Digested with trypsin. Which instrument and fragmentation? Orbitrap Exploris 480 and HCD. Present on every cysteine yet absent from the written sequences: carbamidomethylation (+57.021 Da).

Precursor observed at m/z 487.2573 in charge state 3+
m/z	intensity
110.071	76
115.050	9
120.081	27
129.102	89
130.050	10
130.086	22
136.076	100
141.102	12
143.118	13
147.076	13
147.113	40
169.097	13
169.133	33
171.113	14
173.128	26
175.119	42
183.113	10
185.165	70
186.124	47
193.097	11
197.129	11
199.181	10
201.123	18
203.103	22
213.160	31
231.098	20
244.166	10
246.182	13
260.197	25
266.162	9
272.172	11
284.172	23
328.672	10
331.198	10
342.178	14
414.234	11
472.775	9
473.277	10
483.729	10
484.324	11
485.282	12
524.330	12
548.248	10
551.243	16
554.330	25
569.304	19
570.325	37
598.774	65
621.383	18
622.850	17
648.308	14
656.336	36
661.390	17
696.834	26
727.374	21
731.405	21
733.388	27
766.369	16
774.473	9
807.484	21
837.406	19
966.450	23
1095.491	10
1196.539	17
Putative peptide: KGDLVGYASGLDHK - almost certain
PTMs: none
Chemical formula: C64H102N18O21
Calculated monoisotopic mass: 1458.7467 Da
Explained intensity: 39%
Cleavages seen: 8 of 13
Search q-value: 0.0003
Fragment ions: 110.07 imm H | 129.10 y1-H2O | 130.09 y1-NH3 | 136.08 imm Y | 147.11 y1 | 169.10 b2-NH3 | 186.12 b2 | 266.16 y2-H2O | 284.17 y2 | 328.67 y6^2 | 414.23 b4 | 569.30 y5 | 570.33 b6 | 656.34 y6 | 727.37 y7 | 733.39 b7